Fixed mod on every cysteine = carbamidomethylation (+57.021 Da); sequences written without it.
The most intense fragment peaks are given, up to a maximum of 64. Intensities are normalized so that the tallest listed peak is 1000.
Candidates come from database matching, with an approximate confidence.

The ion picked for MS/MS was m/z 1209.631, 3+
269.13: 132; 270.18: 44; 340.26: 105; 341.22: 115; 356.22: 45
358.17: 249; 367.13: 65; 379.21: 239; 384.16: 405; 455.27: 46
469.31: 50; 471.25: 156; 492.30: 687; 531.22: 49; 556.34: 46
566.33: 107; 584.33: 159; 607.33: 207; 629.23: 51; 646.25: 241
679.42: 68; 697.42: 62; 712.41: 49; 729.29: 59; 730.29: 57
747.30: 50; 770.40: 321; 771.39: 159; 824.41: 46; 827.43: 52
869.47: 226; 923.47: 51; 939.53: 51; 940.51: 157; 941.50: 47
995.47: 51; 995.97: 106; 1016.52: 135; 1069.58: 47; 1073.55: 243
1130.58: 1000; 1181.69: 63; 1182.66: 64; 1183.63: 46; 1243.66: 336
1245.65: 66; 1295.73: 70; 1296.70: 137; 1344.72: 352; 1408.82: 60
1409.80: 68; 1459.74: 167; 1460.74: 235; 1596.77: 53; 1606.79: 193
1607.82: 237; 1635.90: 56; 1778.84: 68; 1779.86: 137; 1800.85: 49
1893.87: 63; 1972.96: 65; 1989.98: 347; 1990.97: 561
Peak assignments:
- b3, 340.26
- internal-LNL, 341.22
- internal-LIE, 356.22
- internal-IED, 358.17
- y3, 379.21
- internal-LNLN, 455.27
- b4, 469.31
- internal-LIED, 471.25
- y4, 492.30
- a5, 556.34
- b5-H2O, 566.33
- b5, 584.33
- y5, 607.33
- b6-H2O, 679.42
- b6, 697.42
- y6, 770.40
- y7, 869.47
- b8-NH3, 923.47
- b8, 940.51
- b8 M+1, 941.50
- y18++, 995.97
- y8, 1016.52
- y9, 1073.55
- y10, 1130.58
- b10, 1181.69
- y11, 1243.66
- b11, 1295.73
- y12, 1344.72
- b12, 1408.82
- b12 M+1, 1409.80
- y13, 1459.74
- y13 M+1, 1460.74
- y14, 1606.79
- y14 M+1, 1607.82
- y16, 1778.84
- y16 M+1, 1779.86
- y17, 1893.87
- y18-H2O, 1972.96
- y18, 1990.97
Best candidate: ILIEDLNEKLNLNLPN(deam)GDFDTLGGFVYDLFGR picked at isotope +1 (0.65); or ILIEDLN(deam)EKLNLNLPN(deam)GDFDTLGGFVYDLFGR (0.10); or ILIEDLNEKLN(deam)LNLPN(deam)GDFDTLGGFVYDLFGR (0.10); or ILIEDLNEKLNLN(deam)LPN(deam)GDFDTLGGFVYDLFGR (0.05)
Precursor neutral mass: 3625.871 Da (M+1 peak)

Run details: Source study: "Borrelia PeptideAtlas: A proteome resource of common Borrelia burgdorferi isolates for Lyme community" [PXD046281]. The sample was prepared from Borreliella burgdorferi. Sample conditions: strain: B31; time: stationary phase; method: Q Exactive.